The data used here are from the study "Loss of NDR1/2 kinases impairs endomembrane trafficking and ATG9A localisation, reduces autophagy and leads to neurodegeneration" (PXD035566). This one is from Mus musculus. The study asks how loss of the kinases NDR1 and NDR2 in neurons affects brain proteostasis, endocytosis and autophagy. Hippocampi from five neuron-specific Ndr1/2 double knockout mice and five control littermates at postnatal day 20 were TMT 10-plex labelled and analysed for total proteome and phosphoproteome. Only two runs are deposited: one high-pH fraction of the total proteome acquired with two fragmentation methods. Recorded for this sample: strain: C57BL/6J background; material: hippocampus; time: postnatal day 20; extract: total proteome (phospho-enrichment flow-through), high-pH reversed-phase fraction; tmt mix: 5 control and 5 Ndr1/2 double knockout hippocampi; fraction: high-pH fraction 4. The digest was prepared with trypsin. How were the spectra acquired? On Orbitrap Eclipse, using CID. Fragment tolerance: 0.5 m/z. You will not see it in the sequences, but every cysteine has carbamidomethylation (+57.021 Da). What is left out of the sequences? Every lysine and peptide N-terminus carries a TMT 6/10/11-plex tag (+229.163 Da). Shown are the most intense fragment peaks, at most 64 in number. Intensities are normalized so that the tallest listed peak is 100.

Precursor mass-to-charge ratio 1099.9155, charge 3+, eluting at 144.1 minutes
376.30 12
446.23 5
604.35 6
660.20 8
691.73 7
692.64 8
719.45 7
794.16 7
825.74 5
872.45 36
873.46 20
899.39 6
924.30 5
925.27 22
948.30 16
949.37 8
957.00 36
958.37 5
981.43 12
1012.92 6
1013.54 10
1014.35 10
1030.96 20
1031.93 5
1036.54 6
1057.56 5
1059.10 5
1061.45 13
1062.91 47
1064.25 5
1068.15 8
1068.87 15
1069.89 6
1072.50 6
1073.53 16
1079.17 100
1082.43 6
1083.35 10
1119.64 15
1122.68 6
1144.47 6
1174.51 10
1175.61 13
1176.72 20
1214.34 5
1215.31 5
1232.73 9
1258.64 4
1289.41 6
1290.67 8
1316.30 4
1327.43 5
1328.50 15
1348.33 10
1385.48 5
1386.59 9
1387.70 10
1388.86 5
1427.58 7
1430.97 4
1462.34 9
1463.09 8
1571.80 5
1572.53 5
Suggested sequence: TDM[+15.9949]ESSKEPGLFDLVIINDDLDK
Estimated confidence: 99%
Mods: oxidation on M3; Mass error: -1.8 ppm; Intensity explained: 30%; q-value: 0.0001; Protein match: Guanylate kinase (Guk1, Q64520); Organism: Mus musculus; Measured neutral mass: 3296.725 Da
Fragment annotation:
376.30 12 y1
446.23 5 b2
604.35 6 y3
660.20 8 ?
691.73 7 b8²⁺
692.64 8 ?
719.45 7 y4
794.16 7 ?
825.74 5 ?
872.45 36 y13-H2O²⁺
873.46 20 ?
899.39 6 ?
924.30 5 ?
925.27 22 ?
948.30 16 y6
949.37 8 y6 13C
957.00 36 ?
958.37 5 y15²⁺
981.43 12 ?
1012.92 6 b14²⁺
1013.54 10 ?
1014.35 10 ?
1030.96 20 ?
1031.93 5 ?
1036.54 6 ?
1057.56 5 ?
1059.10 5 ?
1061.45 13 y7
1062.91 47 b15²⁺
1064.25 5 ?
1068.15 8 ?
1068.87 15 ?
1069.89 6 ?
1072.50 6 ?
1073.53 16 ?
1079.17 100 ?
1082.43 6 ?
1083.35 10 ?
1119.64 15 ?
1122.68 6 ?
1144.47 6 ?
1174.51 10 y8
1175.61 13 b17²⁺
1176.72 20 ?
1214.34 5 ?
1215.31 5 ?
1232.73 9 b18²⁺
1258.64 4 ?
1289.41 6 ?
1290.67 8 ?
1316.30 4 ?
1327.43 5 ?
1328.50 15 ?
1348.33 10 ?
1385.48 5 ?
1386.59 9 y10
1387.70 10 y10 13C
1388.86 5 ?
1427.58 7 ?
1430.97 4 ?
1462.34 9 ?
1463.09 8 ?
1571.80 5 ?
1572.53 5 ?